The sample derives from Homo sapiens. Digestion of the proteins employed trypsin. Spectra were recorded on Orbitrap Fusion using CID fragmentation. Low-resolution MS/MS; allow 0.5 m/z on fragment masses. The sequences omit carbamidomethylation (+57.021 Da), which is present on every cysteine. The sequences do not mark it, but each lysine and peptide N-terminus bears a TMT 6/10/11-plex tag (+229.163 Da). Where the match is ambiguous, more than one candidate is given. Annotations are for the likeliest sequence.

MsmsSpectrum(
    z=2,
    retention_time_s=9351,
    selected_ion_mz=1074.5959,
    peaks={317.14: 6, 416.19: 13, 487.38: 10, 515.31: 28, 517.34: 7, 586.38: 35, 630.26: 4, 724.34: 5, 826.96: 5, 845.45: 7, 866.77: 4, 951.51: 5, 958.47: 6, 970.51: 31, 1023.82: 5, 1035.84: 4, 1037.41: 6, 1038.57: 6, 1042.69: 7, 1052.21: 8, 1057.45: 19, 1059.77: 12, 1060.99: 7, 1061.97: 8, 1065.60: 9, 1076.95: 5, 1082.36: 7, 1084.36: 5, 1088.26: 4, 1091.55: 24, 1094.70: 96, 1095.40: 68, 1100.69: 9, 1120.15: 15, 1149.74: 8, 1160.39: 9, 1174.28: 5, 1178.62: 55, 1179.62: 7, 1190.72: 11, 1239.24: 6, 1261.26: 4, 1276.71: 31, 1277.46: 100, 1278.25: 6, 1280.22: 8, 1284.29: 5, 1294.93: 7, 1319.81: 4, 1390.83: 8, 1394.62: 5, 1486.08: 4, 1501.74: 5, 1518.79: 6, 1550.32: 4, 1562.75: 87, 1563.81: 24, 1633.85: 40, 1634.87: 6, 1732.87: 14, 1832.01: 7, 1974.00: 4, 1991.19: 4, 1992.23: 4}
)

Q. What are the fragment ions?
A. 317.14 = b(1)+, 416.19 = b(2)+, 487.38 = a(3)+, 515.31 = b(3)+, 586.38 = b(4)+, 724.34 = y(6)+, 951.51 = y(8)+, 970.51 = b(8)+, 1065.60 = prec-H2O++, 1178.62 = y(11)+, 1394.62 = y(13)+, 1562.75 = y(15)+, 1563.81 = y(15)+ 13C, 1633.85 = y(16)+, 1634.87 = y(16)+ 13C, 1732.87 = y(17)+, 1832.01 = y(18)+, 1974.00 = b(18)+

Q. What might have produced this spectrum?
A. SVVAPATDGGLNLTSTFLR
Estimated confidence: 99%

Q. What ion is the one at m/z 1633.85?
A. The identity of the m/z 1633.85 peak is y(16)+: the last 16 residues (APATDGGLNLTSTFLR), charge 1+.

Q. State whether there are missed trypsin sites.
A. It has none.